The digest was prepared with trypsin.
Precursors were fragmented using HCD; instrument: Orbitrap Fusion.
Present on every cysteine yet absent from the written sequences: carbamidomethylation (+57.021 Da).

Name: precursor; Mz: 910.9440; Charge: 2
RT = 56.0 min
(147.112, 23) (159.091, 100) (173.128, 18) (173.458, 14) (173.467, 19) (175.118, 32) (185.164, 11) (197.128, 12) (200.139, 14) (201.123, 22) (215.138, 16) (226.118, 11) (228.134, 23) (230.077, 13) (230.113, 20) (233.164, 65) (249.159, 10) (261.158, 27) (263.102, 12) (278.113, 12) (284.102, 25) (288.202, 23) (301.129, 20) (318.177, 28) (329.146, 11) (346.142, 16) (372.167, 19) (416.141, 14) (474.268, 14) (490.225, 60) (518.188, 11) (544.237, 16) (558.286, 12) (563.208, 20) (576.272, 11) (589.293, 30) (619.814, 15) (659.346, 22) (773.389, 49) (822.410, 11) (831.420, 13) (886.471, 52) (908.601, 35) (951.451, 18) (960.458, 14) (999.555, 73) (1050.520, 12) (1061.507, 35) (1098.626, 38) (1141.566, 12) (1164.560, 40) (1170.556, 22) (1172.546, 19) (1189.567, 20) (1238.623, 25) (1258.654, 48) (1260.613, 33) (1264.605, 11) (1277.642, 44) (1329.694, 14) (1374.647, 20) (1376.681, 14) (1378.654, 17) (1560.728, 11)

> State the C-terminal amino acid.
Lysine, i.e. K.

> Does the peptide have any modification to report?
Negative.

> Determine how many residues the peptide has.
Number of residues: 16.

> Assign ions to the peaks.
{"y1": 147.11, "y3": 318.18, "y5": 490.23, "y6": 589.29, "y8": 831.42, "y9": 960.46, "y10": 1061.51, "y11": 1189.57, "y12": 1260.61, "y13": 1374.65, "b2": 261.16, "b14": 1560.73, "y11-NH3": 1172.55, "a2": 233.16, "int. GDG": 230.08, "int. VGDG": 329.15, "int. WNA": 372.17, "immonium W": 159.09}

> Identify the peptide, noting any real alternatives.
FIWNAQTEEIVGDGNK
How sure: 99%
Other candidates: none found

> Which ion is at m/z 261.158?
The peak at m/z 261.158 comes from b2, that is, the first 2 residues (FI), charge 1+.

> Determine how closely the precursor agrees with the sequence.
The calculated value is m/z 910.9443, and the resulting error is -0.3 ppm.

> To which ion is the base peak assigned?
The signal at m/z 159.091 corresponds to immonium W, namely the immonium ion of tryptophan.

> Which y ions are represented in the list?
y1, y3, y5, y6, y8, y9, y10, y11, y12 and y13.